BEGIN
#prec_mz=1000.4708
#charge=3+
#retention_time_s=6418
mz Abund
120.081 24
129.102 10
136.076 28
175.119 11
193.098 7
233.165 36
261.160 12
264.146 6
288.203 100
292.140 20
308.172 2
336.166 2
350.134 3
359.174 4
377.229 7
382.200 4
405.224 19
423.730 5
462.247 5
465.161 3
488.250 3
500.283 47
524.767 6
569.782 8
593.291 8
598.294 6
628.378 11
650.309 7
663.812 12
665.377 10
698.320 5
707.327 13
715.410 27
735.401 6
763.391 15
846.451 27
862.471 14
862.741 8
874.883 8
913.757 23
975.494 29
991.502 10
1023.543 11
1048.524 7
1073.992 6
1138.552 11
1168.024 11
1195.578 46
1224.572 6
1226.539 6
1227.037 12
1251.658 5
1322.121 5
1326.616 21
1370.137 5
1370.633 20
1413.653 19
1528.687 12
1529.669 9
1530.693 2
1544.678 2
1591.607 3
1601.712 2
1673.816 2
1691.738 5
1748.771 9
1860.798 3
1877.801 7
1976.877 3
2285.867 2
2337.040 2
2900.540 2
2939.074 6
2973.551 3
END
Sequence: FLPGHLGMGLVEGYDSMGYEMSKPDLR (almost certain, 99%)
Modifications: none
Chemical formula: C133H203N33O40S3
Calculated monoisotopic mass: 2998.4027 Da
Cleavages seen: 20 of 26
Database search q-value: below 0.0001
Taxon: Homo sapiens
Residues the ladder does not order: F1-L2, P3-H5, G7-M8, G9-L10, P24-D25
Peak identities: F immonium = 120.081; Y immonium = 136.076; y1 = 175.119; a2 = 233.165; b2 = 261.160; y2 = 288.203; PGH internal = 292.140; GHL internal = 308.172; EGY internal = 350.134; LGMG internal = 359.174; LPGH internal = 405.224; y7++ = 423.730; PGHLG internal = 462.247; EGYD internal = 465.161; y8++ = 488.250; y4 = 500.283; y9++ = 569.782; PGHLGM internal = 593.291; y10++ = 598.294; y5 = 628.378; y11++ = 663.812; b6 = 665.377; y12-H2O++ = 698.320; y12++ = 707.327; y6 = 715.410; y7 = 846.451; y15++ = 874.883; y25+++ = 913.757; y8 = 975.494; b10 = 1023.543; y19++ = 1073.992; y9 = 1138.552; y21++ = 1168.024; y10 = 1195.578; y22++ = 1224.572; b12 = 1251.658; y11 = 1326.616; y25++ = 1370.137; y12 = 1413.653; y13 = 1528.687; b16 = 1673.816; y14 = 1691.738; y15 = 1748.771; y16-NH3 = 1860.798; y16 = 1877.801; y17 = 1976.877

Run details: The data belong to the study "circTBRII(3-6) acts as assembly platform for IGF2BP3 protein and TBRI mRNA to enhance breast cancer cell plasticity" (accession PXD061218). Sample: Homo sapiens. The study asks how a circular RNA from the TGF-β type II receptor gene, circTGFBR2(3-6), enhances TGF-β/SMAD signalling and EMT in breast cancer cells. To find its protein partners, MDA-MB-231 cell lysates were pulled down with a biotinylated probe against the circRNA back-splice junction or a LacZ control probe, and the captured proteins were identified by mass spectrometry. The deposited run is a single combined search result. Experimental condition: strain: MDA-MB-231; material: cell lysate; extract: RNA pull-down with biotinylated antisense probe, on-bead tryptic digest. The digesting enzyme was trypsin. Setup: Orbitrap Exploris 480, HCD.